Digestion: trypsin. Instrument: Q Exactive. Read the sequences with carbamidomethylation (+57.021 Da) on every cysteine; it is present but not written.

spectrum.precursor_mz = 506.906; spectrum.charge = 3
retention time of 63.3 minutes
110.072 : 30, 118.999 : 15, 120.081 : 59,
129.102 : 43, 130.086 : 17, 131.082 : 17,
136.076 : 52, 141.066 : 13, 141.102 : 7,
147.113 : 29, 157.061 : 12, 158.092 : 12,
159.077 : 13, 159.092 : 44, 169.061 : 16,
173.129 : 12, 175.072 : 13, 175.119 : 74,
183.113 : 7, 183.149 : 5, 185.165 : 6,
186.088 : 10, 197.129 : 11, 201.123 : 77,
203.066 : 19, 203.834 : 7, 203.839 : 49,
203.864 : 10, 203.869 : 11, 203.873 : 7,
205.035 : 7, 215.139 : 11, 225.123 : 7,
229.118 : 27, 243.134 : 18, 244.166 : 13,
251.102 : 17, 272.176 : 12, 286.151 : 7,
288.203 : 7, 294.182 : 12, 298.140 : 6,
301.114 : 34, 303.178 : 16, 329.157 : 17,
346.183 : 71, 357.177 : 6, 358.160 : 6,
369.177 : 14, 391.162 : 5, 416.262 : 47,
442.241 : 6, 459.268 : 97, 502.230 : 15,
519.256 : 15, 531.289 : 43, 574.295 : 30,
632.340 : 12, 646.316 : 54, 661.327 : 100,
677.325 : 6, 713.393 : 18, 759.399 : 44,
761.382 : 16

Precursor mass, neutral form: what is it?
Computed: 1517.696 Da. Method: (m/z − 1.00728) × 3.

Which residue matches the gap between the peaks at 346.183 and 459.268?
The match is leucine or isoleucine (L/I): gap 113.085, residue mass 113.084.

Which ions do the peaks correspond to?
158.092 a2
169.061 b2-NH3
175.119 y1
186.088 b2
301.114 b3
329.157 y3-NH3
346.183 y3
358.160 int(DLE)
442.241 y4-NH3
459.268 y4
574.295 y5
661.327 y6

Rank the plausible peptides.
ANDLEDSISDIGNR
Conf.: high

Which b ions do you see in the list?
b2 and b3.

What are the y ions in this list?
y1, y3, y4, y5 and y6.

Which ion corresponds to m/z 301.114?
The ion at m/z 301.114 is b3, corresponding to the first 3 residues (AND), charge 1+.